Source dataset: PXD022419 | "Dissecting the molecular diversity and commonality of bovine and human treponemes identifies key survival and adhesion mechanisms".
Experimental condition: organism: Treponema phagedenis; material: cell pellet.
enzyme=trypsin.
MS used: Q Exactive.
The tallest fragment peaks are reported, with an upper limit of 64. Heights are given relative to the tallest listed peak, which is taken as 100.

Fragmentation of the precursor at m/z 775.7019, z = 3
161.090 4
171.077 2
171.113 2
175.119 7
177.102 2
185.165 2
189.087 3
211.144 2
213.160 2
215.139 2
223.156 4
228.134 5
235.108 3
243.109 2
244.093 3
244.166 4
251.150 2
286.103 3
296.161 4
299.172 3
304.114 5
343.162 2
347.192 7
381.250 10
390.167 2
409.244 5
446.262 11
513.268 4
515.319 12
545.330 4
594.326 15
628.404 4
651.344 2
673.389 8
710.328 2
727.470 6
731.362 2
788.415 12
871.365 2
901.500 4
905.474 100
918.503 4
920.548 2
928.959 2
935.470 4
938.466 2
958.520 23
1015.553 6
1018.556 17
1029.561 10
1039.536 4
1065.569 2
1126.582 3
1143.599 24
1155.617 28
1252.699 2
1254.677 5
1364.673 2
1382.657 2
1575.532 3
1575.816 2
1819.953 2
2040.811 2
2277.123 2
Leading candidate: TSDFM[Oxidation]TADWVHIPYEILDR
Match probability: 0.90
Mods: oxidation on M5
Chemical formula: C105H153N25O33S
Calculated mass: 2324.0783 Da
Backbone bonds with an ion: 7 of 18
Precursor neutral mass: 2324.084 Da
Fragment assignments: y1 175.12 | y7 905.47 | y8 1018.56 | y9 1155.62 | y10 1254.68 | b2 189.09 | b3 304.11 | y15-H2O 2+ 928.96 | b2-H2O 171.08 | b3-H2O 286.10 | a2 161.09 | int IP 211.14 | int HI-CO 223.16 | int HI 251.15 | int PYE 390.17 | int PYEILD 731.36